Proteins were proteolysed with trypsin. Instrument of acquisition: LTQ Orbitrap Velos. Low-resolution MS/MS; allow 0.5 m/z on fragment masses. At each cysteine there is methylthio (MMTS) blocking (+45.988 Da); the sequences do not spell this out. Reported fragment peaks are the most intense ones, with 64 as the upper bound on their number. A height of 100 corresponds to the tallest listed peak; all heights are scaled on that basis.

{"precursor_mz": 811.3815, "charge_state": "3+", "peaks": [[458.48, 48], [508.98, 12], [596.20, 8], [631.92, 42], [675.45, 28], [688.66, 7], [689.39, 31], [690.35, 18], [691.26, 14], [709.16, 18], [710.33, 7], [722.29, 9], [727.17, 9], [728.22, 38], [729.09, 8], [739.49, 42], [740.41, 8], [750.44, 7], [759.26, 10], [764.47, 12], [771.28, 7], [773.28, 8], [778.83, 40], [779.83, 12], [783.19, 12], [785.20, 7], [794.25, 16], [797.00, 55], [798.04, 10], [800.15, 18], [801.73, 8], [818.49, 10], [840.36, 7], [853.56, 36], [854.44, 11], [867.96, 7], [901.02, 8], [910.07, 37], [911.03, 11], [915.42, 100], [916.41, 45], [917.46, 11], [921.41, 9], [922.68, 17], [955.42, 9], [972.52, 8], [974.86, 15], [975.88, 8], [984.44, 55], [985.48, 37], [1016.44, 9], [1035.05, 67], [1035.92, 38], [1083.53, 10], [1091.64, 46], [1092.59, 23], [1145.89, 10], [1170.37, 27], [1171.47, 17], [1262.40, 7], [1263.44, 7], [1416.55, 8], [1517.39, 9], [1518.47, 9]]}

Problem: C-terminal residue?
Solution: R, arginine.

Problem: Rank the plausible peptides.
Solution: SYLTCLLDKSPCTPEGSELKR
Confidence: 99%

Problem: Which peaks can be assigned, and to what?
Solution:
458.48 y(8)++
508.98 y(9)++
596.20 b(5)-H2O
631.92 y(11)++
675.45 y(12)++
689.39 y(6)
709.16 b(6)-H2O or b(12)++
727.17 b(6)
728.22 y(19)+++
739.49 y(13)++
750.44 b(13)-H2O++
759.26 b(13)++
797.00 y(14)++
818.49 y(7)
840.36 b(7)
853.56 y(15)++
901.02 b(16)++ or y(16)-H2O++
910.07 y(16)++
915.42 y(8)
916.41 y(8) M+1
955.42 b(8)
984.44 y(17)++
1016.44 y(9)
1035.05 y(18)++
1083.53 b(9)
1091.64 y(19)++
1170.37 b(10)
1171.47 b(10) M+1
1262.40 y(11)
1263.44 y(11) M+1
1416.55 b(12)
1517.39 b(13)
1518.47 b(13) M+1

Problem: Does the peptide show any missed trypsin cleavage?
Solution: 2 missed, following K9 and K20.

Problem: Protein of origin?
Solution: Chemosensory protein (BEMITA_LOCUS10321, A0A9P0CCT1), residues 46 to 66 (not unique: other genes encoding it, 2).